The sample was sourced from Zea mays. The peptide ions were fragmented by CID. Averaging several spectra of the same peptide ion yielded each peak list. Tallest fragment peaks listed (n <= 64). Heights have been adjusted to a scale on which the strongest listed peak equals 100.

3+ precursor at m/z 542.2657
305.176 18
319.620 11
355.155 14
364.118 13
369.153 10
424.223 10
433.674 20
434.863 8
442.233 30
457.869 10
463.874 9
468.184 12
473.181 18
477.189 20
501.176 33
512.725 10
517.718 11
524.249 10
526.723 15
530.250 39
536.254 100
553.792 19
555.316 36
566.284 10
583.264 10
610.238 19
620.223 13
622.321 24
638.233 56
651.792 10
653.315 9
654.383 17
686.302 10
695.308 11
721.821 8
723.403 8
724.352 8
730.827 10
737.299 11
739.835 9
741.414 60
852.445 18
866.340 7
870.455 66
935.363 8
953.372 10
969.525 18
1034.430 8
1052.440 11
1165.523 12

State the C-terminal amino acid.
Lysine, written K.

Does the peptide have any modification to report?
Modifications to report: none.

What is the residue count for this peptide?
A total of 14 residues.

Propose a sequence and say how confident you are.
1) EDHHHVESVLHSAK: almost certain

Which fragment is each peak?
305.176 is y(3), 442.233 is y(4), 555.316 is y(5), 654.383 is y(6), 741.414 is y(7), 870.455 is y(8), 969.525 is y(9), 553.792 is y(10) 2+, 622.321 is y(11) 2+, 739.835 is b(13) 2+, 424.223 is y(4)-H2O, 723.403 is y(7)-H2O, 852.445 is y(8)-H2O, 364.118 is b(3)-H2O, 501.176 is b(4)-H2O, 638.233 is b(5)-H2O, 319.620 is b(5)-H2O 2+, 737.299 is b(6)-H2O, 369.153 is b(6)-H2O 2+, 866.340 is b(7)-H2O, 433.674 is b(7)-H2O 2+, 953.372 is b(8)-H2O, 477.189 is b(8)-H2O 2+, 1052.440 is b(9)-H2O, 526.723 is b(9)-H2O 2+, 1165.523 is b(10)-H2O, 583.264 is b(10)-H2O 2+, 651.792 is b(11)-H2O 2+, 695.308 is b(12)-H2O 2+, 730.827 is b(13)-H2O 2+, 536.254 is prec-H2O 3+

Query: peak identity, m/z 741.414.
Assignment for m/z 741.414: y(7), i.e. the last 7 residues (SVLHSAK), charge 1+.